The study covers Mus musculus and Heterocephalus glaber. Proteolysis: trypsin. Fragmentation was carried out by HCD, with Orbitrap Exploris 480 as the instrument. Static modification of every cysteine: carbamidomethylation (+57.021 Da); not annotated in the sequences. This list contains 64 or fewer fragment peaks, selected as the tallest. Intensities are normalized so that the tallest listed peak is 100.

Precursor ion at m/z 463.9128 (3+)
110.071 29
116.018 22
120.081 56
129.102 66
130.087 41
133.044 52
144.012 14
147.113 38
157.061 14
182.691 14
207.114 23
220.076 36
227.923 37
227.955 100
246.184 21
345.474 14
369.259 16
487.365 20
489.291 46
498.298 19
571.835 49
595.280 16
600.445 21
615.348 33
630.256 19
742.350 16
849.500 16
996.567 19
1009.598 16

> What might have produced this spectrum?
CSFEEHIKLVK, confident, 99%

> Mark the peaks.
110.071 [immonium H], 120.081 [immonium F], 129.102 [y1-H2O+], 130.087 [y1-NH3+], 133.044 [a1+], 147.113 [y1+], 220.076 [a2+], 246.184 [y2+], 369.259 [y6++], 487.365 [y4+], 489.291 [y8-H2O++], 498.298 [y8++], 571.835 [y9++], 600.445 [y5+], 615.348 [y10++]

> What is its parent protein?
Albumin (Alb, A0AAX6NVW4, Heterocephalus glaber), residues 72 to 82; it is shared, with other genes numbering 1.

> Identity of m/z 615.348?
At m/z 615.348: y10++, corresponding to the last 10 residues (SFEEHIKLVK), charge 2+.